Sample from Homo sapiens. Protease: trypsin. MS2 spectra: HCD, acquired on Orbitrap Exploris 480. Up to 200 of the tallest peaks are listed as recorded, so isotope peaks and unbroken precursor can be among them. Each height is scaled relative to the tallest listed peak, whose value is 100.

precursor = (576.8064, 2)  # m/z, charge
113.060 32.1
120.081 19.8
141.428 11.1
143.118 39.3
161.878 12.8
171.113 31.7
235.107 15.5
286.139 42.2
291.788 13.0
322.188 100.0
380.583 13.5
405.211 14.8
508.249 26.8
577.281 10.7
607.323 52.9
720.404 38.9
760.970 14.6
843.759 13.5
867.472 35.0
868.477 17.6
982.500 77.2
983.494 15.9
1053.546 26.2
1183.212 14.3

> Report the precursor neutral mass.
1151.598 Da, from (m/z − 1.00728) × 2.

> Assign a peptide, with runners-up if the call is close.
VADFLVADFR, 99%

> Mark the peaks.
120.081 imm(F) | 143.118 a2 | 171.113 b2 | 286.139 b3 | 322.188 y2 | 508.249 y4 | 607.323 y5 | 720.404 y6 | 867.472 y7 | 868.477 y7 iso1 | 982.500 y8 | 1053.546 y9